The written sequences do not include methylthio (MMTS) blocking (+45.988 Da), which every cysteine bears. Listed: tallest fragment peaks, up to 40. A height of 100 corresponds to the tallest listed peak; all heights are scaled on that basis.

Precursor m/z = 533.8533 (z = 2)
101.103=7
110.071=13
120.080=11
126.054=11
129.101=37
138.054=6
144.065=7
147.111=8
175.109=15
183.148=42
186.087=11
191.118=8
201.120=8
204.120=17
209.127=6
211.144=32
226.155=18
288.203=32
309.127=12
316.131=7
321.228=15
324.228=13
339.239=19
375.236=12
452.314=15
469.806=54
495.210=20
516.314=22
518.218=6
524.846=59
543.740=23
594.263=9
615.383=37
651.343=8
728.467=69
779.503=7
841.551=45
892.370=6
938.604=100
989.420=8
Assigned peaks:
938.604 → y8
728.467 → y6
524.846 → p-H2O++
469.806 → y8++
841.551 → y7
183.148 → internal PI-CO
615.383 → y5
288.203 → y2
211.144 → internal PI
516.314 → y4
339.239 → b3
226.155 → b2
321.228 → b3-H2O
324.228 → internal PIL
779.503 → b7
209.127 → b2-NH3
Candidate: KPILVVELR
Confidence: 0.99
Mods: none
Formula: C50H91N13O12
Mass error: +1.0 ppm
Protein: Sulfhydryl oxidase (HPBE_LOCUS15787, A0A183G339)
Location: 250-258
Observed mass: 1065.692 Da

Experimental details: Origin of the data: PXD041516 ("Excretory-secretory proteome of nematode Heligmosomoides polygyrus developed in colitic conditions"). Sample: Heligmosomoides polygyrus bakeri. The sample: material: excretory-secretory products; time: L4 stage (6 days post infection). Digested with trypsin. Instrument = LTQ Orbitrap Elite.